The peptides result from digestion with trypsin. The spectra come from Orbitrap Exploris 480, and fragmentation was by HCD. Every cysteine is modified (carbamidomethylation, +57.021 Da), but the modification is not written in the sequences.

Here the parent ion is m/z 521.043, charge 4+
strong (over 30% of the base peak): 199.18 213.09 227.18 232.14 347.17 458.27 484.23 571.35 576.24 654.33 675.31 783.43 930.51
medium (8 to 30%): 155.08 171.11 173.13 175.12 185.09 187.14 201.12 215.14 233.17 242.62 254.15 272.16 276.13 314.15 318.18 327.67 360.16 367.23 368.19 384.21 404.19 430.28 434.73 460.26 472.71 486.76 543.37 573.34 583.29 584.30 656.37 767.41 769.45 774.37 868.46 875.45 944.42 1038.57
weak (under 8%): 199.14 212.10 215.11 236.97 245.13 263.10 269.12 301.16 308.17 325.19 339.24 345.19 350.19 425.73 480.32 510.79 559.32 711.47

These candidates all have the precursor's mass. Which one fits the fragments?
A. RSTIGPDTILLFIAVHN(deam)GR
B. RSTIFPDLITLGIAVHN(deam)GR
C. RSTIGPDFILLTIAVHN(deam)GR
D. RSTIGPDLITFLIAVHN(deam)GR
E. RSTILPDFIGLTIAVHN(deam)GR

Which one? E, RSTILPDFIGLTIAVHN(deam)GR. The number of matched b and y ions is 12 for A, 14 for B, 14 for C, 12 for D and 18 for E.

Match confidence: 0.99
Marked peaks: 232.14 is y2, 783.43 is b7, 571.35 is b5, 654.33 is y6, 199.18 is IL-CO internal, 458.27 is b4, 213.09 is PD internal, 347.17 is y3, 484.23 is y4, 227.18 is IL internal, 930.51 is b8, 171.11 is IG internal, 583.29 is y5, 868.46 is y8, 187.14 is TI-CO internal, 1038.57 is y10, 767.41 is y7, 430.28 is a4, 272.16 is GLT internal, 360.16 is PDF internal, 175.12 is y1, 434.73 is y8++, 215.14 is TI internal, 327.67 is y6++, 242.62 is y4++, 384.21 is y7++, 185.09 is PD-CO internal, 254.15 is GLT-H2O internal, 460.26 is y17++++, 318.18 is FIG internal, 308.17 is AVH internal, 345.19 is b3, 510.79 is y10-H2O++, 425.73 is y8-H2O++, 263.10 is DF internal, 215.11 is y2-NH3